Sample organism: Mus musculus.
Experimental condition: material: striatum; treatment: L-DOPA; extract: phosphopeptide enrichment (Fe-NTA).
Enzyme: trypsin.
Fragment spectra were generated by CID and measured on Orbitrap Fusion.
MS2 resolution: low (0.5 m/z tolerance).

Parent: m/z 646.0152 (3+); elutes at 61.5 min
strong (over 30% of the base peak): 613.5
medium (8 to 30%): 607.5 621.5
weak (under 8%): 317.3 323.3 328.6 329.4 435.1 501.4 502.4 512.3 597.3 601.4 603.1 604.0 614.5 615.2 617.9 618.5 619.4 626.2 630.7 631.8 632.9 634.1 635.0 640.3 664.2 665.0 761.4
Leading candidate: (tmt)-SPSPSPTS(ph)PGSLRK(tmt)
Assignment confidence: 40%
Could also be: (tmt)-SPSPSPTSPGS(ph)LRK(tmt) - 25%; (tmt)-SPSPS(ph)PTSPGSLRK(tmt) - 15%; (tmt)-SPSPSPT(ph)SPGSLRK(tmt) - 5%
Same sequence; the site is what is uncertain.
Protein's organism: Mus musculus
Matched peaks, taking the likeliest candidate: [(323.3, "y3^2"), (597.3, "b11-98^2"), (613.5, "prec-98^3"), (640.3, "prec-18^3")]